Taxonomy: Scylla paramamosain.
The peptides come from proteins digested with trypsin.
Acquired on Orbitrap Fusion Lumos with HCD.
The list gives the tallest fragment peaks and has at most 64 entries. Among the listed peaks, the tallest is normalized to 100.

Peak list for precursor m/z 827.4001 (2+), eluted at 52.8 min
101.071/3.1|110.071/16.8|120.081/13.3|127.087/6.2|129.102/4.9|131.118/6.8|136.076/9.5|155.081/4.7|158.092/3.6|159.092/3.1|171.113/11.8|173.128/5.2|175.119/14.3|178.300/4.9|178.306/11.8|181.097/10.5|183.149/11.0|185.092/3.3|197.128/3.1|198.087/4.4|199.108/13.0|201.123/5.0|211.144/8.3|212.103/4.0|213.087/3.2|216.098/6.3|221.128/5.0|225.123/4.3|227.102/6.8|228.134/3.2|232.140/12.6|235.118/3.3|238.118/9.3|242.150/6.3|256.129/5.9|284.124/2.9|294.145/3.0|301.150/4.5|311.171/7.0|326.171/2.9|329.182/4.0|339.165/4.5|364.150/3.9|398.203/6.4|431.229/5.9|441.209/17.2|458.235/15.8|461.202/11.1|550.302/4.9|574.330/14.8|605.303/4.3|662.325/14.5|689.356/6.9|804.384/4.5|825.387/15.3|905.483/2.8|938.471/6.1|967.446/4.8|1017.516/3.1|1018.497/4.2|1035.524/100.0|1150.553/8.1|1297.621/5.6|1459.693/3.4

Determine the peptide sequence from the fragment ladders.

The precursor sits at m/z 827.4001 with charge 2+, so the neutral mass is 1652.786 Da.

Series: y; read from: C-terminus; start: water plus a proton (19.018):
y1 175.119: +156.101 = R
y2 232.140: +57.021 = G
y4 458.235: +226.095 = a gap (could be E + P, in either order)
y5 605.303: +147.068 = F
y6 662.325: +57.022 = G
y7 825.387: +163.062 = Y
y8 938.471: +113.084 = L/I
y9 1035.524: +97.053 = P
y10 1150.553: +115.029 = D
y11 1297.621: +147.068 = F
Final y -> MH+: 356.17 = an unresolved gap

That gives [gap 356.17]FDPLYGF[gap 226.095]GR; these steps do not settle the rest. L = Leu or Ile.

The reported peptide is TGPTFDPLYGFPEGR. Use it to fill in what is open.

The gap of 356.17 is TGPT, calculated 356.170.
The gap of 226.095 is PE, calculated 226.095.
The peptide's calculated mass is 1652.783 Da.

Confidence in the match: very strong
Explained peaks: immonium F at 120.08 | int GP-28 at 127.09 | immonium Y at 136.08 | int GP at 155.08 | y1-17 at 158.09 | int PT-28 at 171.11 | y1 at 175.12 | int PT-18 at 181.10 | int PL-28 at 183.15 | int DP-28 at 185.09 | int PT at 199.11 | int PL at 211.14 | int DP at 213.09 | int PE at 227.10 | a3 at 228.13 | y2 at 232.14 | b3-18 at 238.12 | b3 at 256.13 | int PEG at 284.12 | int DPL at 326.17 | b4-18 at 339.17 | int TFD at 364.15 | int PLYG at 431.23 | y4-17 at 441.21 | y4 at 458.24 | int PTFD at 461.20 | y5 at 605.30 | y6 at 662.33 | y7 at 825.39 | y8 at 938.47 | y9-18 at 1017.52 | y9-17 at 1018.50 | y9 at 1035.52 | y10 at 1150.55 | y11 at 1297.62